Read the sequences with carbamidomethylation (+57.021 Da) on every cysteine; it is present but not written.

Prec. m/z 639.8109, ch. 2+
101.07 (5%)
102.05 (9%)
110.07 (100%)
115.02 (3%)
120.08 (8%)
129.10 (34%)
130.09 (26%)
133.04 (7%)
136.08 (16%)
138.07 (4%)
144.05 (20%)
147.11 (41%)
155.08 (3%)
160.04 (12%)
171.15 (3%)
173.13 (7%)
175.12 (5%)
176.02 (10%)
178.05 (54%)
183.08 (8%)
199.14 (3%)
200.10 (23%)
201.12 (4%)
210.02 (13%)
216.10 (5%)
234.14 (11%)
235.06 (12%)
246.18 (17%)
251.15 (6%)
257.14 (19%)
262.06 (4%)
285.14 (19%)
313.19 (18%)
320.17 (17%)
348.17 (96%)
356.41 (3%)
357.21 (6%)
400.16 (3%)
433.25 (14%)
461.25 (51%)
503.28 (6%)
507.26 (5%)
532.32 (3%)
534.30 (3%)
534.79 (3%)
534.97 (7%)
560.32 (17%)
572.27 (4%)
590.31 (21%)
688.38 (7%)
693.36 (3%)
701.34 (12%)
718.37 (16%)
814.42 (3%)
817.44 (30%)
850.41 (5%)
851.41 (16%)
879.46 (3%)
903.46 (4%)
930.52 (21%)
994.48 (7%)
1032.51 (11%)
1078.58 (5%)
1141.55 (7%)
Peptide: HFDSVSVCLSK, 0.99
Mods: only the fixed ones | Elemental formula: C55H87N15O18S | Calculated mass: 1277.6074 Da | Error: -0.1 ppm | Intensity explained: 31% | Bond coverage: 7 of 10
Matched peaks: 147.11 is y1 +K | 234.14 is y2 +S | 507.26 is y4 +CL | 693.36 is y6 +SV | 879.46 is y8 +SV | 994.48 is y9 +D | 1141.55 is y10 +F | 285.14 is b2 +HF | 400.16 is b3 +D | 129.10 is y1-H2O | 130.09 is y1-NH3 | 257.14 is a2 | 110.07 is Imm-H | 120.08 is Imm-F | 133.04 is Imm-C(cam)

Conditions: Peptides were produced with trypsin as the protease. Run on Orbitrap Fusion. Note that fragments of known charge are reported as if singly charged.